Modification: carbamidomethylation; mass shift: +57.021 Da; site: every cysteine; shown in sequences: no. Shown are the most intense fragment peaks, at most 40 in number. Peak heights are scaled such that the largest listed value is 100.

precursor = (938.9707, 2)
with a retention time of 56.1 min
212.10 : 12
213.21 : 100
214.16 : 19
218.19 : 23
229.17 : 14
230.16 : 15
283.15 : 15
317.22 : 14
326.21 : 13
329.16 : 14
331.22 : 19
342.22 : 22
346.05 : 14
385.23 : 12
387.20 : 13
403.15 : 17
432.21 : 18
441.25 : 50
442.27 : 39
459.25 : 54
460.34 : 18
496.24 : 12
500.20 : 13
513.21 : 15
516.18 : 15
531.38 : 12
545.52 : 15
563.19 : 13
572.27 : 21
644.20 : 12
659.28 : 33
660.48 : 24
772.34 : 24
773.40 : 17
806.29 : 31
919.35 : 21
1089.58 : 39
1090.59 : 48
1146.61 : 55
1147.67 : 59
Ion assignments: 317.22 [y3]; 432.21 [y4]; 563.19 [y5]; 806.29 [y7]; 919.35 [y8]; 1146.61 [y10]; 531.38 [b5]; 644.20 [b6]; 283.15 [b3-H2O]; 385.23 [b4-NH3]; 513.21 [b5-H2O]
Sequence: ATQTELSNLINEMDGIK [0.99]
Molecular formula: C78H133N21O30S; Precursor error: +1.1 ppm; Share of listed intensity explained: 22%; Protein: Flagellar M-ring protein (fliF, P23447); Residues: 135-151

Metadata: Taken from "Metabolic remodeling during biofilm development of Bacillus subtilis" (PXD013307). Species: Bacillus subtilis subsp. subtilis NCIB 3610 = ATCC 6051 = DSM 10. Recorded for this sample: strain: NCIB 3610; material: pellicle biofilm cells; time: 28 h. The sample was digested using trypsin. Precursors were fragmented using HCD. Fragments were measured at unit resolution, so match them within 0.5 m/z.